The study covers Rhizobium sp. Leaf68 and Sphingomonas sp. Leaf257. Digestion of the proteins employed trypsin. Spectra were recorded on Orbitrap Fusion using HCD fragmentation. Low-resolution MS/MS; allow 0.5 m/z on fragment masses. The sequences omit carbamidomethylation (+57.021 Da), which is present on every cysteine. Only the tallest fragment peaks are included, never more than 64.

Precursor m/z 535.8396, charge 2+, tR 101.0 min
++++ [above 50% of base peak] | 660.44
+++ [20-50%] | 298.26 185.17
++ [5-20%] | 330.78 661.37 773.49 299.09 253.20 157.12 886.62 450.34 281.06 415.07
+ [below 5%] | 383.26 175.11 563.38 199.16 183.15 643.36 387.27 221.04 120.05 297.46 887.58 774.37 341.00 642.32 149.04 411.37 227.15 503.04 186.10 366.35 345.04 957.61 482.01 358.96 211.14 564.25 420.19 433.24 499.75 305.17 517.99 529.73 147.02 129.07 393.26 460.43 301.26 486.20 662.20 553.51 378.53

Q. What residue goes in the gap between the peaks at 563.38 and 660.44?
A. Observed 97.06, residue mass 97.05, matched to proline (P).

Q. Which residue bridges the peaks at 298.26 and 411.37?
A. The gap is 113.11, which matches leucine or isoleucine (L/I), residue mass 113.08.

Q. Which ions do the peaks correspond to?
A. y1 at 175.11; y4 at 450.34; y5 at 563.38; y6 at 660.44; y6^2+ at 330.78; y7 at 773.49; y7^2+ at 387.27; y8 at 886.62; b2 at 185.17; b3 at 298.26; b4 at 411.37; y6-NH3 at 643.36; a4 at 383.26; y1-H2O or a2 at 157.12; immonium F at 120.05; y5 isotope at 564.25; y6 isotope at 661.37; y7 isotope at 774.37; y8 isotope at 887.58

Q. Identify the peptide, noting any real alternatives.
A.
1) LALLPIGAFR - 99%

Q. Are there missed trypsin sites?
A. Missed sites: 0.

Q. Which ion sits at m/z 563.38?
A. The signal at m/z 563.38 is annotated y5: the last 5 residues (IGAFR), charge 1+.

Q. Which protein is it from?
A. Zn-dependent hydrolase (NS319_19065, A0A147HR80, Sphingomonas sanguinis), residues 275 to 284 (not unique: other genes encoding it, 4).

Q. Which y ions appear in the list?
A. y1, y4, y5, y6, y7 and y8.